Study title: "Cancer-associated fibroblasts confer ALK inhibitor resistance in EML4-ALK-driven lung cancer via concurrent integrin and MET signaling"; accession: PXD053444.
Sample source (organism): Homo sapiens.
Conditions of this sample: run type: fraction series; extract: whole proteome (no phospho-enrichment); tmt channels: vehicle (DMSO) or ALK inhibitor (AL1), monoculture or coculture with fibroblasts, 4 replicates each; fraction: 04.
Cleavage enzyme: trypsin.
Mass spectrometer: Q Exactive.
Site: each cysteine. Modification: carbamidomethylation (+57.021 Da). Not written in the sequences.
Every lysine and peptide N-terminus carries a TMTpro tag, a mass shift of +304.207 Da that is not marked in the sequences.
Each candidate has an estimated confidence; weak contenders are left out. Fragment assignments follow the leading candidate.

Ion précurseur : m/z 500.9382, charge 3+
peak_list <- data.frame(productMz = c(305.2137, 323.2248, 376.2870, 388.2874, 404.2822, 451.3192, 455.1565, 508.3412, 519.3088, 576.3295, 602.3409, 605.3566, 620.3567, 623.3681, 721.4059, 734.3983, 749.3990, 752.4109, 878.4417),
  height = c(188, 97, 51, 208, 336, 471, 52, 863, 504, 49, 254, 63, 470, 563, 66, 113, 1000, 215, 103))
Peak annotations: 749.3990 = b4+; 508.3412 = y2+; 623.3681 = y3+; 519.3088 = b2+; 451.3192 = y1+; 620.3567 = b3+; 404.2822 = b1+; 602.3409 = b3-H2O+; 752.4109 = y4+; 305.2137 = tag ion; 734.3983 = y4-H2O+; 878.4417 = b5+; 721.4059 = a4+; 605.3566 = y3-H2O+; 376.2870 = a1+
Proposed peptide: VDTEEDGK - very strong
Modifications: only the fixed ones | Formula: C51[13C]14H107N11[15N]4O24 | Precursor mass error: -2.4 ppm | Share of listed intensity explained: 93% | Bonds covered: 7 of 7 | Source protein: A-kinase anchor protein 12 (AKAP12, Q02952) | Protein positions: 335-342 | Organism: Homo sapiens | Neutral mass: 1499.793 Da